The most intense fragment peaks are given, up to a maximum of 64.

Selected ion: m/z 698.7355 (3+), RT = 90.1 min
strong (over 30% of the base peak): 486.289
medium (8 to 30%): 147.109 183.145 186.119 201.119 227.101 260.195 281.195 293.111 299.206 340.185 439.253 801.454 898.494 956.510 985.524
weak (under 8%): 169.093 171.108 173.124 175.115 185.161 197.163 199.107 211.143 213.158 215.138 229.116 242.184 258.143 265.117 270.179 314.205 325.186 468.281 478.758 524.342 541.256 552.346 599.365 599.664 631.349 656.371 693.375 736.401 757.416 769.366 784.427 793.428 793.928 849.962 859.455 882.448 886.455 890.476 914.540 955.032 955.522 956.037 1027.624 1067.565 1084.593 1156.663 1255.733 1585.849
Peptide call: GKLPINSEVEILGIREAQK [uncertain, 50%]; alternatively GKLPLNSEVEILGIREAQK [uncertain, 50%]
Neutral mass: 2093.185 Da
Annotation for the first candidate: 898.494: y16++, 186.119: b2, 281.195: b3-H2O, 801.454: y7, 299.206: b3, 914.540: y8, 793.928: y14++ isotope, 793.428: y14++, 1156.663: y10, 1027.624: y9, 1255.733: y11, 325.186: int(PIN), 258.143: y2-NH3, 784.427: y7-NH3, 849.962: y15++, 1067.565: b10, 541.256: int(PINSE), 955.032: y17++, 631.349: y5, 1585.849: y14, 736.401: y13++

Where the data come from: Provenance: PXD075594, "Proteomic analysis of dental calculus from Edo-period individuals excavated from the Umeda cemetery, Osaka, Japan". Conditions of this sample: organism: Homo sapiens; material: dental calculus (archaeological). Peptides were produced with trypsin as the protease. Mass spectrometer: Q Exactive Plus. Fragmentation method: HCD.